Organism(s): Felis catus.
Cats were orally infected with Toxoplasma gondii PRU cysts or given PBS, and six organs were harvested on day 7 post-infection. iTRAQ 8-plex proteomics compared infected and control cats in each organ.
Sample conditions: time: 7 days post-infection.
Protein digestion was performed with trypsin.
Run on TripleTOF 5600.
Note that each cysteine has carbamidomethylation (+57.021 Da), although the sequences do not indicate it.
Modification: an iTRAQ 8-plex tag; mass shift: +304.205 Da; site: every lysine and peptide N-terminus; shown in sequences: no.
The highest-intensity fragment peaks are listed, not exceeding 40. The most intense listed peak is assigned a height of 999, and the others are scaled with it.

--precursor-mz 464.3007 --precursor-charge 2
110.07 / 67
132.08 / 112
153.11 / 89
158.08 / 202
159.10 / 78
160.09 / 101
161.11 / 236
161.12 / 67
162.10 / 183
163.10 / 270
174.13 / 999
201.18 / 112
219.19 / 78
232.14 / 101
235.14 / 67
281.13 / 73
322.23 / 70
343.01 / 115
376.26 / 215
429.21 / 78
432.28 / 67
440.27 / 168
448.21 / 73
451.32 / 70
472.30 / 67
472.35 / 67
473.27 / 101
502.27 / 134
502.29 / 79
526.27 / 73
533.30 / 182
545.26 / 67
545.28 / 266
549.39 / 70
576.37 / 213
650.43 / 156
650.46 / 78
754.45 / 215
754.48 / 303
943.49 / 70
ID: no reliable match
Observed mass: 926.587 Da